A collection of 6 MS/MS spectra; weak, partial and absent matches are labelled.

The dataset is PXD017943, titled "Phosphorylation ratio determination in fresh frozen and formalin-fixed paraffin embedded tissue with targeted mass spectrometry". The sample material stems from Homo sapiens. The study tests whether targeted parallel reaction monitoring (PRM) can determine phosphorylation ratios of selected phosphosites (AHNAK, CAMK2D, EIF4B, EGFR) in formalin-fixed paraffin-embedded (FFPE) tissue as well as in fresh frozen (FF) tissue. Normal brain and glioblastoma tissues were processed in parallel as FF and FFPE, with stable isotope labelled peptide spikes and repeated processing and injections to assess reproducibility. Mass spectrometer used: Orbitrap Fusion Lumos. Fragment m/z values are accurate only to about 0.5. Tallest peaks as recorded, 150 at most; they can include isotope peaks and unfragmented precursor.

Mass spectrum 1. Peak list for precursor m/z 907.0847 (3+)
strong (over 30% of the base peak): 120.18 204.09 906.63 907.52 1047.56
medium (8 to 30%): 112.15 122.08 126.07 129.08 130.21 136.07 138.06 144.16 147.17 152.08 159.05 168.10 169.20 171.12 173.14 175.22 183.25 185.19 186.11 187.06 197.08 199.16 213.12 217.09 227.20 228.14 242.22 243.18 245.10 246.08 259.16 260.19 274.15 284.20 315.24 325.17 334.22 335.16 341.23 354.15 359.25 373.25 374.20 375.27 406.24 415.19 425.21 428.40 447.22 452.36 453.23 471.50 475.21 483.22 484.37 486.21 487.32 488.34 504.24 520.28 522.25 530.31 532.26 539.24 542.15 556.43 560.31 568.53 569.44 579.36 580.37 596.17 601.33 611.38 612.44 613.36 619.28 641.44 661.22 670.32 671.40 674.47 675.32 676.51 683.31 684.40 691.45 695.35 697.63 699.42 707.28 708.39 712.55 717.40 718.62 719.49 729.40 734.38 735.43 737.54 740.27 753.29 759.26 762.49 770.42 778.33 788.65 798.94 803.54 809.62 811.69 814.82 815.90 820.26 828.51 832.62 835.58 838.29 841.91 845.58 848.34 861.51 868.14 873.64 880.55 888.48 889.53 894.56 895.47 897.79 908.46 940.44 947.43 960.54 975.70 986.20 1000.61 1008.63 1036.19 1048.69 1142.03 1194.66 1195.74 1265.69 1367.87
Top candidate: EGSPVSGSS[+79.9663]PFQLTAFSDEDIIDLK
Probability: 60%
Also possible: EGSPVS[+79.9663]GSSPFQLTAFSDEDIIDLK 15%; EGS[+79.9663]PVSGSSPFQLTAFSDEDIIDLK 10%; EGSPVSGS[+79.9663]SPFQLTAFSDEDIIDLK 10%
The site of the modification is ambiguous.
Assigned peaks, taking the likeliest candidate: 120.18 [Imm-F], 147.17 [y1], 242.22 [y2-H2O], 260.19 [y2], 274.15 [b3], 375.27 [y3], 488.34 [y4], 601.33 [y5], 845.58 [y7], 880.55 [b17 2+], 960.54 [y8], 1047.56 [y9], 1048.69 [y9 isotope], 1194.66 [y10], 1195.74 [y10 isotope], 1265.69 [y11]

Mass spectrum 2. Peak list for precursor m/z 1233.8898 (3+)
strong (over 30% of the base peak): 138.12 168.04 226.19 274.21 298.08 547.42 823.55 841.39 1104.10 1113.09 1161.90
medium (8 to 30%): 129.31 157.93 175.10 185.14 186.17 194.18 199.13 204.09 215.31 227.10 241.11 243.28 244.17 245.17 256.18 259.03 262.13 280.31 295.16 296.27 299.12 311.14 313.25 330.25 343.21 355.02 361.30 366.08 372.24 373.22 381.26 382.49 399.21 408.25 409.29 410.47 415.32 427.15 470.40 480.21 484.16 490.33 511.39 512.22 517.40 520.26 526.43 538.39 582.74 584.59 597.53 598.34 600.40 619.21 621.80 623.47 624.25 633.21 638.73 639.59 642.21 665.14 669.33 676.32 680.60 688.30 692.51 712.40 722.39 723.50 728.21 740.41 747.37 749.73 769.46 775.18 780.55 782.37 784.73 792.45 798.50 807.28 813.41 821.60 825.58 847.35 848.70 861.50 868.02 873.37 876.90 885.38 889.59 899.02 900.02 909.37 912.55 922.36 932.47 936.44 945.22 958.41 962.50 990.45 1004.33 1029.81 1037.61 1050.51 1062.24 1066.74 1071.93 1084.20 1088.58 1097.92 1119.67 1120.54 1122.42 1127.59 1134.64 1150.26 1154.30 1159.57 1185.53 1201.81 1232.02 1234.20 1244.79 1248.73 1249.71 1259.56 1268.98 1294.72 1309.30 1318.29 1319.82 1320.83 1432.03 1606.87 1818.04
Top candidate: IEEAPEATPQPSQPGPSS[+79.9663]PISLSAEEENAEGEVSR
Probability: 55%
Also possible: IEEAPEATPQPSQPGPSSPISLS[+79.9663]AEEENAEGEVSR 15%; IEEAPEATPQPSQPGPS[+79.9663]SPISLSAEEENAEGEVSR 15%; IEEAPEATPQPSQPGPSSPIS[+79.9663]LSAEEENAEGEVSR 10%
The site of the modification is ambiguous.
Assigned peaks, taking the likeliest candidate: 175.10 [y1], 215.31 [a2], 243.28 [b2], 262.13 [y2], 274.21 [y5 2+], 361.30 [y3], 372.24 [b3], 490.33 [y4], 547.42 [y5], 669.33 [b6], 676.32 [y6], 722.39 [b7-H2O], 740.41 [b7], 747.37 [y7], 823.55 [b8-H2O], 841.39 [b8], 861.50 [y8], 909.37 [y17 2+], 990.45 [y9], 1066.74 [b10], 1104.10 [y21-H2O 2+], 1113.09 [y21 2+], 1119.67 [y10], 1120.54 [y10 isotope], 1161.90 [y22 2+], 1248.73 [y11], 1249.71 [y11 isotope], 1319.82 [y12], 1320.83 [y12 isotope], 1606.87 [y15]

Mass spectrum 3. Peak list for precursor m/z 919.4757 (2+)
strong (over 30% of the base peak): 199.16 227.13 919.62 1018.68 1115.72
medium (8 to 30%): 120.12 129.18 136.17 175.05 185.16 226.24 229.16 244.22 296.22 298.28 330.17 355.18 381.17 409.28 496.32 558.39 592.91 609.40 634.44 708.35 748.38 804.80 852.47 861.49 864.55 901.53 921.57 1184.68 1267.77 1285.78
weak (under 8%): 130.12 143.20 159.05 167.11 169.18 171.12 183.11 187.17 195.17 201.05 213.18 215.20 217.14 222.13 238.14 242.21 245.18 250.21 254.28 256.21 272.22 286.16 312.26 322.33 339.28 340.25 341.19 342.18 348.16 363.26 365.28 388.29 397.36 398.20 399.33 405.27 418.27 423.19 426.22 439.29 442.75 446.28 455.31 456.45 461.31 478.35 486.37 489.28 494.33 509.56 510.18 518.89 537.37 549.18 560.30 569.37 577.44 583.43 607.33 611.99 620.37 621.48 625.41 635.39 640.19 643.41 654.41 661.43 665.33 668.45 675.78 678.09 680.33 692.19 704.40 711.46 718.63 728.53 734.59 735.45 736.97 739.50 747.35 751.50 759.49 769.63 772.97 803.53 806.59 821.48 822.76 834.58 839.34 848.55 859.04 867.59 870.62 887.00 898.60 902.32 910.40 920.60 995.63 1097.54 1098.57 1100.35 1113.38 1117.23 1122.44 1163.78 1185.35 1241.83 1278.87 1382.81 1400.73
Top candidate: LLLDTS[+79.9663]PPGGVVLSSFR
Probability: 98%
Also possible: none close
Monoisotopic mass: 1836.9387 Da | Error: -1.0 ppm | Bonds covered: 12 of 16 | Residues the ladder does not order: T5-S6, G10-V11, S15-F16
Assigned peaks: 120.12 [Imm-F], 175.05 [y1], 199.16 [a2], 227.13 [b2], 312.26 [a3], 340.25 [b3], 409.28 [y3], 455.31 [b4], 461.31 [y9 2+], 496.32 [y4], 558.39 [y11 2+], 609.40 [y5], 625.41 [b6-H3PO4], 643.41 [y13-H3PO4 2+], 708.35 [y6], 864.55 [y8], 870.62 [parent-H3PO4 2+], 910.40 [parent-H2O 2+], 921.57 [y9], 1018.68 [y10], 1115.72 [y11], 1184.68 [y12-H3PO4], 1285.78 [y13-H3PO4], 1400.73 [y14-H3PO4]

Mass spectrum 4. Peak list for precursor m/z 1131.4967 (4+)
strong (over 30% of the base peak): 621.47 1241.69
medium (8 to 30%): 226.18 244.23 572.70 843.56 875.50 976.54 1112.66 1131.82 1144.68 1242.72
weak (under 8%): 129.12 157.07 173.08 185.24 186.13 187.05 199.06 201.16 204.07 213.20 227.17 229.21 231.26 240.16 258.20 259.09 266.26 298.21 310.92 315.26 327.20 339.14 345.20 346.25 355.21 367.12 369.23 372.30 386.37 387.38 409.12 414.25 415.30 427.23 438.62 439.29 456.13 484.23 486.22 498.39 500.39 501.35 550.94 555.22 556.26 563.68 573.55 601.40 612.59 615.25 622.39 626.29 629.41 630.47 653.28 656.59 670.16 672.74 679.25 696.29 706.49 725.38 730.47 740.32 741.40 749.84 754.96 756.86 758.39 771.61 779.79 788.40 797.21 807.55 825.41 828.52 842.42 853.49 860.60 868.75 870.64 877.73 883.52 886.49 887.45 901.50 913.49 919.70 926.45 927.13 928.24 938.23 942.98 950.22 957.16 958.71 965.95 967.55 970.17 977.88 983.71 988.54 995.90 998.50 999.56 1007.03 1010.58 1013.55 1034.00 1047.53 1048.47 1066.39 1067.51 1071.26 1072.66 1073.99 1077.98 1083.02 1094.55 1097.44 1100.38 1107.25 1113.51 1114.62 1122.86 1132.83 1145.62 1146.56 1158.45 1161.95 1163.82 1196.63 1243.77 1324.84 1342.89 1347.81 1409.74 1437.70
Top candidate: LAEGEEEKPEPDISS[+79.9663]EESVSTVEEQENETPPATSSEAEQPK
Probability: 35%
Also possible: LAEGEEEKPEPDIS[+79.9663]SEESVSTVEEQENETPPATSSEAEQPK 35%; LAEGEEEKPEPDISSEES[+79.9663]VSTVEEQENETPPATSSEAEQPK 15%; LAEGEEEKPEPDISSEESVS[+79.9663]TVEEQENETPPATSSEAEQPK 10%
The site of the modification is ambiguous.
Assigned peaks, taking the likeliest candidate: 185.24 [b2], 226.18 [y2-H2O], 244.23 [y2], 372.30 [y3], 500.39 [b5], 501.35 [y4], 621.47 [y12 2+], 629.41 [b6], 758.39 [b7], 788.40 [y7], 875.50 [y8], 886.49 [b8], 887.45 [b8 isotope], 976.54 [y9], 1047.53 [y10], 1048.47 [y10 isotope], 1112.66 [b10], 1144.68 [y11], 1145.62 [y11 isotope], 1241.69 [y12], 1242.72 [y12 isotope], 1437.70 [b13]

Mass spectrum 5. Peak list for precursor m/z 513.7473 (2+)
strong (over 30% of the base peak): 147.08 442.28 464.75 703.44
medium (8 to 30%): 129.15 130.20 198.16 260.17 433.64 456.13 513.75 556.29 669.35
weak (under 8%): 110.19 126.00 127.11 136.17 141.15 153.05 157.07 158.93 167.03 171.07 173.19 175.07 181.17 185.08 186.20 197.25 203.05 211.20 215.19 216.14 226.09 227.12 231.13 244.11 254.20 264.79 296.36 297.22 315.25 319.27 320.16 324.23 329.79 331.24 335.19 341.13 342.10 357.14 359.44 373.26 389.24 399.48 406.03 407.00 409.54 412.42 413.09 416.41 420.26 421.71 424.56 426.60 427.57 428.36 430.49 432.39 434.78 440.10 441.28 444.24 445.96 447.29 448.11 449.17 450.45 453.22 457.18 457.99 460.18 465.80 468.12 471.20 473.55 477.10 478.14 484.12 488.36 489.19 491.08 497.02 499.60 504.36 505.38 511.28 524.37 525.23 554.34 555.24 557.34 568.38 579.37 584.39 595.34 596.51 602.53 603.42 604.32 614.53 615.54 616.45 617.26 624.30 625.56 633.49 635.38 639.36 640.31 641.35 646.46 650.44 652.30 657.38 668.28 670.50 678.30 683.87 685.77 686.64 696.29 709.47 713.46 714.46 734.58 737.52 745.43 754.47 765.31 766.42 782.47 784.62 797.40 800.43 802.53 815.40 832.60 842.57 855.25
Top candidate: AAT[+79.9663]SENILK
Probability: 55%
Also possible: AATS[+79.9663]ENILK 45%
The site of the modification is ambiguous.
Assigned peaks, taking the likeliest candidate: 129.15 [y1-H2O], 130.20 [y1-NH3], 147.08 [y1], 226.09 [b3-H3PO4], 260.17 [y2], 373.26 [y3], 433.64 [y7-H2O 2+], 442.28 [b5-H3PO4], 464.75 [parent-H3PO4 2+], 556.29 [b6-H3PO4], 557.34 [b6-H3PO4 isotope], 616.45 [y5], 617.26 [y5 isotope], 669.35 [b7-H3PO4], 670.50 [b7-H3PO4 isotope], 703.44 [y6], 782.47 [b8-H3PO4]

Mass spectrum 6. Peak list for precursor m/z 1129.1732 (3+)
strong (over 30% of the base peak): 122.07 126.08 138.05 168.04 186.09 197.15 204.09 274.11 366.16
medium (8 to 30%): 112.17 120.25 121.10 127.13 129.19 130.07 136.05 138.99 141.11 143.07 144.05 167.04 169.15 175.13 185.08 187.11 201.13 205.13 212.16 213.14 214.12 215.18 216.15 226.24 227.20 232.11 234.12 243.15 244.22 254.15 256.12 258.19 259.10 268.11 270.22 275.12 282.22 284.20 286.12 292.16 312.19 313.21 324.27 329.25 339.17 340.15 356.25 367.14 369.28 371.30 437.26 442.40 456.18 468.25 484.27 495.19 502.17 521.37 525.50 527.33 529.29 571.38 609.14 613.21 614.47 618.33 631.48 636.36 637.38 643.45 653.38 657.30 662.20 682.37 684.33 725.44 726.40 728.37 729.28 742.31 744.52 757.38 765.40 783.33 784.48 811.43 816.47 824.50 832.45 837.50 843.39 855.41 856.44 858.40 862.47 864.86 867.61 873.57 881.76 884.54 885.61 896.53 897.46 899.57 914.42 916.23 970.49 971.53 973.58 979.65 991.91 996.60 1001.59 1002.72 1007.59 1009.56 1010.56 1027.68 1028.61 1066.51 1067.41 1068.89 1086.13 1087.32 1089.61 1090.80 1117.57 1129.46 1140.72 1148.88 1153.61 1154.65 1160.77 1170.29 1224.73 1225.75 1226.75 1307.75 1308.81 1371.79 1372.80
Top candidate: T[+79.9663]TTSEELEDM[+15.9949]LESGNPAIFASGIIM[+15.9949]DSSISK
Probability: 45%
Also possible: TTTS[+79.9663]EELEDM[+15.9949]LESGNPAIFASGIIM[+15.9949]DSSISK 20%; TT[+79.9663]TSEELEDM[+15.9949]LESGNPAIFASGIIM[+15.9949]DSSISK 20%; TTT[+79.9663]SEELEDM[+15.9949]LESGNPAIFASGIIM[+15.9949]DSSISK 10%
The site of the modification is ambiguous.
Assigned peaks, taking the likeliest candidate: 120.25 [Imm-F], 185.08 [b2-H3PO4], 234.12 [y2], 286.12 [b3-H3PO4], 366.16 [b3-H2O], 367.14 [b3-H2O isotope], 502.17 [b5-H3PO4], 521.37 [y5], 636.36 [y6], 729.28 [b6], 783.33 [y7], 896.53 [y8], 897.46 [y8 isotope], 1009.56 [y9], 1066.51 [y10], 1067.41 [y10 isotope], 1153.61 [y11], 1154.65 [y11 isotope], 1160.77 [b21 2+], 1224.73 [y12], 1371.79 [y13], 1372.80 [y13 isotope]